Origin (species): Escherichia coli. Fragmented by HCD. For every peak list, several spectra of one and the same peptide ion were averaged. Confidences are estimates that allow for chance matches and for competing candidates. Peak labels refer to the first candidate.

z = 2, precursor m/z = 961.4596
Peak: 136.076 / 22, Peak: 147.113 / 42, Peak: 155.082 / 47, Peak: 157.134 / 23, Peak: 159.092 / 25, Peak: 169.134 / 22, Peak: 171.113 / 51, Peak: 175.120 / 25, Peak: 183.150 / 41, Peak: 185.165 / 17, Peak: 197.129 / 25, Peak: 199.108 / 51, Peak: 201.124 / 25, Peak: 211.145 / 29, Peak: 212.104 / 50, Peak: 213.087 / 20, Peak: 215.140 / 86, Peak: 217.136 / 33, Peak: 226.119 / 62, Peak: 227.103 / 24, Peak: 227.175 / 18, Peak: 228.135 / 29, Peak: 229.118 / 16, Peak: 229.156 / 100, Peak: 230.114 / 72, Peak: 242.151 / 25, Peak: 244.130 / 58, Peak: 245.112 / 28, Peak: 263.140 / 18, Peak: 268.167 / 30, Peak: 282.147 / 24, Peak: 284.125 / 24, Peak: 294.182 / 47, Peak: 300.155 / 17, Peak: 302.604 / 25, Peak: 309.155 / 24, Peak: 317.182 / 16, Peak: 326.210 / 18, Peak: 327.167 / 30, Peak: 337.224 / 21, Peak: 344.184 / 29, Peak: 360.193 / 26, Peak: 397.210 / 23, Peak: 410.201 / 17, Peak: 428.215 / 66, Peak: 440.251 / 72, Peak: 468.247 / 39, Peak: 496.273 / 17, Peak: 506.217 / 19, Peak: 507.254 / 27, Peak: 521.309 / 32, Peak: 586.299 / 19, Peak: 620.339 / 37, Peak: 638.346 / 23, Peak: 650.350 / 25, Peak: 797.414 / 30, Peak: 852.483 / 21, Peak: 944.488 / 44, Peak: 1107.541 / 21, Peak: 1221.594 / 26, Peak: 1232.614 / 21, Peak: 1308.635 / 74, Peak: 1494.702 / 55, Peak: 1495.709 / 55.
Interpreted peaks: 147.113: y1+ +K; 294.182: y2+ +F; 521.309: y4+ +NL; 650.350: y5+ +E; 797.414: y6+ +F; 944.488: y7+ +F; 1107.541: y8+ +Y; 1221.594: y9+ +N; 1308.635: y10+ +S; 1494.702: y11+ +W; 199.108: b2+ +TP; 300.155: b3+ +T; 428.215: b4+ +Q; 282.147: b3-H2O+; 410.201: b4-H2O+; 171.113: a2+; 309.155: internal-PTQ-H2O; 327.167: internal-PTQ; 136.076: imm Y; 159.092: imm W; 1495.709: y11+ 13C
Best candidate: TPTQWSNYFFENLFK
Match probability: 99%
Close rivals: n/a
Modifications: none | Explained intensity: 36% | Bond coverage: 12 of 14 | From protein: Catalase-peroxidase (katG, P13029) | Organism: Escherichia coli | Stretches of unproven order: T1-P2, N12-L13